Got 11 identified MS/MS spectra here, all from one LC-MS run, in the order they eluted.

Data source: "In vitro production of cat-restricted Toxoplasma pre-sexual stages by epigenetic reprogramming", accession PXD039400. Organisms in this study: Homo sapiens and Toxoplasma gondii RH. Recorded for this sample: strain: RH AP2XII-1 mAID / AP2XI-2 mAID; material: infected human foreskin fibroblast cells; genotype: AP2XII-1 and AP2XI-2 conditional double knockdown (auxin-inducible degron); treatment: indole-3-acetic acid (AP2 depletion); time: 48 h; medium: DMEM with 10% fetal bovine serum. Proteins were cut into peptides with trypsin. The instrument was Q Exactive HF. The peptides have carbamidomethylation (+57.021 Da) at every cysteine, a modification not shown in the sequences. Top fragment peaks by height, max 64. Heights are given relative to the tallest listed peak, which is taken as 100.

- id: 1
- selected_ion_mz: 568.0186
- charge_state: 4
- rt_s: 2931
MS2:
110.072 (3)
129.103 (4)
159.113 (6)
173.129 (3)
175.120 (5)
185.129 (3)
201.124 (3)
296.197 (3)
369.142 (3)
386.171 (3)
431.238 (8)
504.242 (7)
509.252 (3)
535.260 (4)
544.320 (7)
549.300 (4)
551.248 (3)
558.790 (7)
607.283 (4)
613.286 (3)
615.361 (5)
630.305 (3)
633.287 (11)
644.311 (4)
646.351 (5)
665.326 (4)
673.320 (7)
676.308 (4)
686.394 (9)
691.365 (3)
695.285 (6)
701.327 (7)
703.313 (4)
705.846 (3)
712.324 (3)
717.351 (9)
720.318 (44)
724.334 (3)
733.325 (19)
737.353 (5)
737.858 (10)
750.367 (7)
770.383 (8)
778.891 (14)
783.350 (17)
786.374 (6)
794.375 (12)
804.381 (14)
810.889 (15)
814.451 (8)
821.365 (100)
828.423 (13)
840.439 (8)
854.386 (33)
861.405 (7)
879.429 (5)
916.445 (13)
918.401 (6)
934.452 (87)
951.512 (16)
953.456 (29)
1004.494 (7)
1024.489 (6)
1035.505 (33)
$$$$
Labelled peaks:
175.120 y1
431.238 y4
544.320 y5
615.361 y6
686.394 y7
814.451 y8
951.512 y9
810.889 y14 2+
737.858 y13-NH3 2+
778.891 y14-CH4SO 2+
159.113 a2
110.072 imm. H
Putative peptide: SVM[Oxidation]DTVEQM[Oxidation]QHHQAAIAANR
ID confidence: fairly confident
Monoisotopic mass: 2268.0375 Da; Error: +3.4 ppm; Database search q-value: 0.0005; Precursor neutral mass: 2268.045 Da
Apparently also in the isolation window: VTLTSEEEAR, charge 2, m/z 567.79; its peaks: b2 201.124, y4 504.242, y5 633.287, y6 720.318, y7 821.365, y8 934.452

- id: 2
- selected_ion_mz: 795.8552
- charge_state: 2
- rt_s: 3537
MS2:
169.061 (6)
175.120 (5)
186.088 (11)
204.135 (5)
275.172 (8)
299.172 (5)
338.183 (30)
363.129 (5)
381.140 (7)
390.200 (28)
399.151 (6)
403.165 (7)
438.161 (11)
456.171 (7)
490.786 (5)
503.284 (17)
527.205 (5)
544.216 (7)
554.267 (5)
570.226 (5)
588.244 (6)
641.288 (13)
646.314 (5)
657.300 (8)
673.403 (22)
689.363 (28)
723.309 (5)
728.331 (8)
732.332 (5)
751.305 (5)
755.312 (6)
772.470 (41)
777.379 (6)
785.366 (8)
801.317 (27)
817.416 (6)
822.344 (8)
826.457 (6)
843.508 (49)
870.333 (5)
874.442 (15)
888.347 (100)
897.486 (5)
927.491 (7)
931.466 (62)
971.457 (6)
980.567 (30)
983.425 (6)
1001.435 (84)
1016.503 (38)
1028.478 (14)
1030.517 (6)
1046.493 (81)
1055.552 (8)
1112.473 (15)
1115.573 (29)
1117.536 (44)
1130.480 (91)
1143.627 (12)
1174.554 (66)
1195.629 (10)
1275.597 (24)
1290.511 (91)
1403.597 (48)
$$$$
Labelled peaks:
204.135 y2
275.172 y3
390.200 y4
503.284 y5
689.363 y6
817.416 y7
874.442 y8
931.466 y9
1046.493 y10
1117.536 y11
1174.554 y12
1275.597 y13
1028.478 y10-H2O
169.061 b2-H2O
399.151 b4-H2O
456.171 b5-H2O
Putative peptide: EGETGADGGQWIDAGK
ID confidence: confident
Monoisotopic mass: 1589.6958 Da; Error: +0.0 ppm; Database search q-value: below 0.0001; Precursor neutral mass: 1589.696 Da

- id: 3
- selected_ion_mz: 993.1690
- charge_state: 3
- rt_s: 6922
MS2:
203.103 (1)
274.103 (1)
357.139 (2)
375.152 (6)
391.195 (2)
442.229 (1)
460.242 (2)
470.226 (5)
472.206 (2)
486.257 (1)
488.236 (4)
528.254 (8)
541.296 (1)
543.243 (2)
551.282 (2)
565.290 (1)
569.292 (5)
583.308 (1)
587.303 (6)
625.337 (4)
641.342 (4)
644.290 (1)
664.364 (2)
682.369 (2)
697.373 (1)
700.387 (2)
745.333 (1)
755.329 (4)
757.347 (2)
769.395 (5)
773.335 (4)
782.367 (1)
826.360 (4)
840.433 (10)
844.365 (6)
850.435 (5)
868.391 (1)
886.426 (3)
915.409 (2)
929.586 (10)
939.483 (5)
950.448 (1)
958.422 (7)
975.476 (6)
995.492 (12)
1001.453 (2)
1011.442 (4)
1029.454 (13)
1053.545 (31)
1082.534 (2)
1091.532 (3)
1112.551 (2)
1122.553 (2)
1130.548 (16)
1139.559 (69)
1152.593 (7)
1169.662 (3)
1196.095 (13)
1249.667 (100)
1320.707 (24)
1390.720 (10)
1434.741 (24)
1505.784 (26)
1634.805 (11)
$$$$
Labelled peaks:
391.195 y3
528.254 y4
641.342 y5
769.395 y6
840.433 y7
1053.545 y10
1249.667 y12
625.337 y12 2+
1320.707 y13
1434.741 y14
1505.784 y15
1634.805 y16
1139.559 y23 2+
1196.095 y24 2+
203.103 b2
375.152 b4
488.236 b5
587.303 b6
700.387 b7
1082.534 y22-NH3 2+
1130.548 y23-H2O 2+
357.139 b4-H2O
470.226 b5-H2O
569.292 b6-H2O
682.369 b7-H2O
460.242 a5
274.103 int TGD
472.206 int PSTGE
543.243 int PSTGEA
Putative peptide: TTGDIVLPSTGEATEANAPVGGVAQIHESR
ID confidence: confident
Monoisotopic mass: 2976.4789 Da; Error: +2.1 ppm; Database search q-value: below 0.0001; Precursor neutral mass: 2976.485 Da

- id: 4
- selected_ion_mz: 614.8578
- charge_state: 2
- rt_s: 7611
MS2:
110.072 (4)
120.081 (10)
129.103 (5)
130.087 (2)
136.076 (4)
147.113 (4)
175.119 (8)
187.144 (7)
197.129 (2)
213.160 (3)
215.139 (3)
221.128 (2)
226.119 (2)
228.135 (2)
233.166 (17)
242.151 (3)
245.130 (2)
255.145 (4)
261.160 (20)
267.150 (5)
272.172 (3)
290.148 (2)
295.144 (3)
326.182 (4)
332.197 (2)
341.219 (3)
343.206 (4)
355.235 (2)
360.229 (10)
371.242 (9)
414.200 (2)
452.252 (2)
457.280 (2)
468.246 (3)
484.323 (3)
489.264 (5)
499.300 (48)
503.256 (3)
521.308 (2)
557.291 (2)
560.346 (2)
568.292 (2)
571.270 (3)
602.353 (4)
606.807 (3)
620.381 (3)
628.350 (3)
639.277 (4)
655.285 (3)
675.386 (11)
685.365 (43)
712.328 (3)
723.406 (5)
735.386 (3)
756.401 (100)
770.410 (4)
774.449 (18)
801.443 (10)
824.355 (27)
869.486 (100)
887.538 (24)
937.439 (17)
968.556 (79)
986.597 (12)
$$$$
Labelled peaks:
175.119 y1
272.172 y2
343.206 y3
499.300 y5
685.365 y7
756.401 y8
869.486 y9
968.556 y10
261.160 b2
360.229 b3
255.145 y2-NH3
326.182 y3-NH3
233.166 a2
213.160 int LV
228.135 int GVA
355.235 int VLAA
120.081 imm. F
Putative peptide: FLVLAADGVAPR
ID confidence: confident
Monoisotopic mass: 1227.6976 Da; Error: +2.8 ppm; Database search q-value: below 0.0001; Precursor neutral mass: 1227.701 Da

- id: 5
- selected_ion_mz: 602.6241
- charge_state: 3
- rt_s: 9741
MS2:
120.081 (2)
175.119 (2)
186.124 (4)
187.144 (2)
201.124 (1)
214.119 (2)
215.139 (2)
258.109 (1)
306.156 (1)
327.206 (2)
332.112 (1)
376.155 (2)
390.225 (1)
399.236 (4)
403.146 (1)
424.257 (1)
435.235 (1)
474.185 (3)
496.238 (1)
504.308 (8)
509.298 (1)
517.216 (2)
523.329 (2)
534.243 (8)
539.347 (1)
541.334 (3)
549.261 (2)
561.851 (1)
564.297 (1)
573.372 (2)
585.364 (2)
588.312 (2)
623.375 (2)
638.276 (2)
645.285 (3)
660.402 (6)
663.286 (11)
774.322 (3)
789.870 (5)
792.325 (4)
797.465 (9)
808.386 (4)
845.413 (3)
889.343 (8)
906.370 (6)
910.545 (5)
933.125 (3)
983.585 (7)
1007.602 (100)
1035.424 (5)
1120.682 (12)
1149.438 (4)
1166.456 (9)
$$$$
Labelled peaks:
175.119 y1
306.156 y2
534.243 y4
663.286 y5
792.325 y6
906.370 y7
1035.424 y8
1166.456 y9
215.139 b2
541.334 b5
517.216 y4-NH3
645.285 y5-H2O
774.322 y6-H2O
889.343 y7-NH3
1149.438 y9-NH3
523.329 b5-H2O
623.375 b6-NH3
187.144 a2
Putative peptide: TLVNLVMENEENNMR
ID confidence: confident
Monoisotopic mass: 1804.8448 Da; Error: +3.2 ppm; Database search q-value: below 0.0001; Precursor neutral mass: 1804.850 Da
Apparently also in the isolation window: NVDTDAALPLHSVLSVR, charge 3, m/z 603.00; its peaks: b2 214.119, y5 573.372, y6 660.402, y7 797.465, y8 910.545, y9 1007.602, y10 1120.682

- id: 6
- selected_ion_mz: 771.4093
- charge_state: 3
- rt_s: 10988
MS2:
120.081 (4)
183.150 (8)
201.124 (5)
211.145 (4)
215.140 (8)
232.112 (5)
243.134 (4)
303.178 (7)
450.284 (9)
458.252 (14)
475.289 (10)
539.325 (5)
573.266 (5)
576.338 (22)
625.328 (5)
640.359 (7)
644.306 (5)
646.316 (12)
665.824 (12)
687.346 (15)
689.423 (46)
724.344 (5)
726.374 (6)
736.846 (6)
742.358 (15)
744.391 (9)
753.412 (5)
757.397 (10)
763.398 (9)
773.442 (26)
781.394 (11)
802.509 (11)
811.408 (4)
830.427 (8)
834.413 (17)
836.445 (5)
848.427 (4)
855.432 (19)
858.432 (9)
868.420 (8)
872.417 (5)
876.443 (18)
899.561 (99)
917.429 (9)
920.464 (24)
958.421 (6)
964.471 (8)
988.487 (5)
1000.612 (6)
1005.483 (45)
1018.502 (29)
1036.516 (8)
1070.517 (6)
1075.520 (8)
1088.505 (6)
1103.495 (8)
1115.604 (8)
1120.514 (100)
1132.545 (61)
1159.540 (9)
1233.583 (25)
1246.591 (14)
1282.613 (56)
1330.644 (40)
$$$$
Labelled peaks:
475.289 y5
576.338 y6
689.423 y7
802.509 y8
899.561 y9
450.284 y9 2+
1000.612 y10
243.134 b2
876.443 b7
201.124 y4-NH3 2+
744.391 b6-H2O
858.432 b7-H2O
1018.502 b19-NH3 2+
215.140 a2
120.081 imm. F
Putative peptide: ELLDKYNFSSDTPIITGSALK
ID confidence: fairly confident
Monoisotopic mass: 2311.1947 Da; Error: +4.9 ppm; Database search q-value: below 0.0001; Precursor neutral mass: 2311.206 Da

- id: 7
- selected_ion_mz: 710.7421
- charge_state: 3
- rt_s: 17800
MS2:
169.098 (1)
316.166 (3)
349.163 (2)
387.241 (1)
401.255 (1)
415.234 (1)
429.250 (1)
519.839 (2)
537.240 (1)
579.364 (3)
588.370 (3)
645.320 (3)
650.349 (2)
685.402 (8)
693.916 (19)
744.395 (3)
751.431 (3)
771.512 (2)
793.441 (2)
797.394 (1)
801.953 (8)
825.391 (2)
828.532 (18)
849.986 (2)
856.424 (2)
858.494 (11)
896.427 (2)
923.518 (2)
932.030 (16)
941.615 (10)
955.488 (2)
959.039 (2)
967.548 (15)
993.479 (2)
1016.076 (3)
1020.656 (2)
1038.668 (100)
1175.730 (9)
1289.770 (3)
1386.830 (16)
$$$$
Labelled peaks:
771.512 y7
828.532 y8
941.615 y9
1038.668 y10
519.839 y10 2+
1175.730 y11
588.370 y11 2+
1289.770 y12
1386.830 y13
693.916 y13 2+
751.431 y14 2+
801.953 y15 2+
858.494 y16 2+
932.030 y17 2+
967.548 y18 2+
1016.076 y19 2+
415.234 b4
744.395 b7
955.488 b9
1020.656 y10-H2O
579.364 y11-H2O 2+
685.402 y13-NH3 2+
793.441 y15-NH3 2+
849.986 y16-NH3 2+
923.518 y17-NH3 2+
959.039 y18-NH3 2+
387.241 a4
169.098 int PA
316.166 int PAF
349.163 int PNH
429.250 int PAFL
Putative peptide: VPAFLTDPNHPIGSLLLGLR
ID confidence: confident
Monoisotopic mass: 2129.1997 Da; Error: +2.2 ppm; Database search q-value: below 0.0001; Precursor neutral mass: 2129.204 Da

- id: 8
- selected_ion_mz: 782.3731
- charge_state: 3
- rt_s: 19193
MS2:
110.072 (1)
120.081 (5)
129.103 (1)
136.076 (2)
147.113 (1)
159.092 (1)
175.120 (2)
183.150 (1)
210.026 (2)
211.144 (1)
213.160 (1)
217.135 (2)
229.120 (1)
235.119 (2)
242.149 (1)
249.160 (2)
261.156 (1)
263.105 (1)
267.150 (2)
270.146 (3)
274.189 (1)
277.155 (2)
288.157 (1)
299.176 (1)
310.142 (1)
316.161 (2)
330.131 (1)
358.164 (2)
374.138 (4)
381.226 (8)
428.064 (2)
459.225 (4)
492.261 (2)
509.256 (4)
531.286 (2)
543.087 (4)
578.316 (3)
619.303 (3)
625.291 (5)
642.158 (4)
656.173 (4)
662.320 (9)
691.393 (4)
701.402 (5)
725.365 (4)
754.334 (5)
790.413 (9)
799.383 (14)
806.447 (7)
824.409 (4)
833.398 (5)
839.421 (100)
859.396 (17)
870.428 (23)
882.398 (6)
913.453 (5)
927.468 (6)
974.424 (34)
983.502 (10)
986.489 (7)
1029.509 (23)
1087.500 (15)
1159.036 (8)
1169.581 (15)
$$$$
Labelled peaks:
175.120 y1
531.286 y4
662.320 y5
799.383 y6
870.428 y7
983.502 y8
492.261 y8 2+
1169.581 y9
839.421 y13 2+
833.398 b13-H2O 2+
267.150 a2
374.138 int PEM[Oxidation]
110.072 imm. H
120.081 imm. F
159.092 imm. W
Putative peptide: FFPEM[Oxidation]PPWQWLAHMENLR
ID confidence: fairly confident
Monoisotopic mass: 2344.0922 Da; Error: +2.3 ppm; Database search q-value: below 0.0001; Precursor neutral mass: 2344.097 Da

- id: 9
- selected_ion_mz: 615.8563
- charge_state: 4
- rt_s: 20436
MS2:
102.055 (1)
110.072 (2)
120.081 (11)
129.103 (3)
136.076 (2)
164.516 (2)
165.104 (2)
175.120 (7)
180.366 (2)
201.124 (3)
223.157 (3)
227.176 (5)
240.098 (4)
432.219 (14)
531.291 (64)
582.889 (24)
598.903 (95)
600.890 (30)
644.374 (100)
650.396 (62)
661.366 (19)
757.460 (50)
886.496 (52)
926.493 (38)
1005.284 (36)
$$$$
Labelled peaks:
175.120 y1
432.219 y3
531.291 y4
644.374 y5
757.460 y6
886.496 y7
650.396 b12 2+
201.124 int LS
227.176 int LL
102.055 imm. E
110.072 imm. H
120.081 imm. F
Putative peptide: TPHLSKPLLIQAFQELLVQER
ID confidence: fairly confident
Monoisotopic mass: 2459.3900 Da; Error: +2.5 ppm; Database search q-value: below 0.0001; Precursor neutral mass: 2459.396 Da

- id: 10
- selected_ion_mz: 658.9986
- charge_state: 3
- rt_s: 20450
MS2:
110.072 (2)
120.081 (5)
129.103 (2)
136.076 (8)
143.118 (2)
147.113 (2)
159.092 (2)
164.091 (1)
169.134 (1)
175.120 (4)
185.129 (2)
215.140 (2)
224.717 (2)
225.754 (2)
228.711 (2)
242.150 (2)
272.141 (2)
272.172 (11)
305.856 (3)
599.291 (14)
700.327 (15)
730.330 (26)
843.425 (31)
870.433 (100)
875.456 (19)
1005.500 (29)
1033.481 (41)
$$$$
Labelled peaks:
175.120 y1
599.291 y4
730.330 y5
843.425 y6
700.327 b6
870.433 b8
1033.481 b9
1005.500 a9
185.129 int AL
242.150 int ALG
120.081 imm. F
136.076 imm. Y
Putative peptide: RDDLEALGYVLMYFNR
ID confidence: fairly confident
Monoisotopic mass: 1973.9669 Da; Error: +3.6 ppm; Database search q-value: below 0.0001; Precursor neutral mass: 1973.974 Da

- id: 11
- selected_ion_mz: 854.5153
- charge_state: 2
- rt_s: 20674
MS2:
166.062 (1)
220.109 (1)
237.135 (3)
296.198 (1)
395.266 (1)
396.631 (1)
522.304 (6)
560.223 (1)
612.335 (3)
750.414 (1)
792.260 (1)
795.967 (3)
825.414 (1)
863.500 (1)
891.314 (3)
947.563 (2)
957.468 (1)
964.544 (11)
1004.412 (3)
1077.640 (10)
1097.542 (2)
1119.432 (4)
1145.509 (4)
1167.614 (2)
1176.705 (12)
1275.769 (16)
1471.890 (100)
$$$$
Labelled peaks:
522.304 y4
750.414 y6
863.500 y7
964.544 y8
1077.640 y9
1176.705 y10
1275.769 y11
1471.890 y13
237.135 b2
795.967 y14-H2O 2+
296.198 int PVV
395.266 int PVVV
Putative peptide: VHPVVVLTILDAYLR
ID confidence: confident
Monoisotopic mass: 1707.0083 Da; Error: +4.5 ppm; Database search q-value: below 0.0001; Precursor neutral mass: 1707.016 Da